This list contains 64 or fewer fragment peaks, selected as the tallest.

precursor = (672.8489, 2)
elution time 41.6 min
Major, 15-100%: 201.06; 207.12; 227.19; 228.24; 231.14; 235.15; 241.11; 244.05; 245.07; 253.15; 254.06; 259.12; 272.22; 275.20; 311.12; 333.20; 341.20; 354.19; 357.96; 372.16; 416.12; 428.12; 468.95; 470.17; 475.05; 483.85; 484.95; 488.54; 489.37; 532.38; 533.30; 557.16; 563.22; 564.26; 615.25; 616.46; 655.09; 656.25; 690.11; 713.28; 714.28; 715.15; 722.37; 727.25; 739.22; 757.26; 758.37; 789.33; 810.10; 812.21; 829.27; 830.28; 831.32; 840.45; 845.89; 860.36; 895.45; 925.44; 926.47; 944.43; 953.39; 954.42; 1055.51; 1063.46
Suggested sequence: EELLAVDEIGEK
Confidence: 90%
Modifications: none
Elemental formula: C58H97N13O23
Monoisotopic mass: 1343.6820 Da
Error: +0.9 ppm
Intensity explained: 14%
Cleavages seen: 6 of 11
Source protein: DNA ligase (ligA, O31498)
Position in protein: 539-550
Explained peaks:
y3+ +GEK	333.20
y6+ +DEI	690.11
y7+ +V	789.33
y8+ +A	860.36
b2+ +EE	259.12
b3+ +L	372.16
b6+ +LAV	655.09
y4-H2O+	428.12
b2-H2O+	241.11
b3-H2O+	354.19
a2+	231.14

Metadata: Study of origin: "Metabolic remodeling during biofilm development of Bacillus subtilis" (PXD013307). Taxonomy: Bacillus subtilis subsp. subtilis NCIB 3610 = ATCC 6051 = DSM 10. The sample: strain: NCIB 3610; material: pellicle biofilm cells; time: 32 h. Enzyme used for proteolysis: trypsin. Fragmentation was done with HCD. The fragment scans are low resolution (about ±0.5 m/z).